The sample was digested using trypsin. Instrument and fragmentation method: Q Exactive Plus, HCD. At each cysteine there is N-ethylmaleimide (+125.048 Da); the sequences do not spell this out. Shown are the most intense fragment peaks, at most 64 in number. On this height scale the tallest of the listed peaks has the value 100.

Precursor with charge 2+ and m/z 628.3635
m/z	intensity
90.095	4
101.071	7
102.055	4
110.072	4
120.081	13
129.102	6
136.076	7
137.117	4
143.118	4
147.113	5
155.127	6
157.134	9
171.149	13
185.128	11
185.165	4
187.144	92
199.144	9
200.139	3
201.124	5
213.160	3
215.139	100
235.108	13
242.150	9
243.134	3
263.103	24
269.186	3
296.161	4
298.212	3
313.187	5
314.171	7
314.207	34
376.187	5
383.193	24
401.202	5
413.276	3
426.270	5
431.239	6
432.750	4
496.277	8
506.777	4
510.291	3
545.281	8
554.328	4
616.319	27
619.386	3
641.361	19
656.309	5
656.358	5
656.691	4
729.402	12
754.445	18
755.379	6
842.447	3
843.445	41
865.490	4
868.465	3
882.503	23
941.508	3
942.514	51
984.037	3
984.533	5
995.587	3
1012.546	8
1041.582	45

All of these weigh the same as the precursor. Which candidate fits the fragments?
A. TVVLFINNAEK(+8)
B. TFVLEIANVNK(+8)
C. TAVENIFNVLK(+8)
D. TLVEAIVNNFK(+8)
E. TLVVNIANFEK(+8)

E, namely TLVVNIANFEK(+8). Matched fragment ions of the b and y series: 4 for A, 1 for B, 2 for C, 5 for D and 11 for E.

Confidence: 99%
Fragment ions: 102.055 [immonium E], 120.081 [immonium F], 137.117 [y1-H2O], 155.127 [y1], 157.134 [internal-IA-CO], 171.149 [internal-VV-CO], 185.128 [internal-IA], 185.165 [internal-LV-CO], 187.144 [a2], 199.144 [internal-VV], 213.160 [internal-LV], 215.139 [b2], 313.187 [internal-VVN], 314.207 [b3], 413.276 [b4], 426.270 [internal-LVVN], 431.239 [y3], 510.291 [b5-NH3], 545.281 [y4], 616.319 [y5], 729.402 [y6], 843.445 [y7], 942.514 [y8], 1041.582 [y9]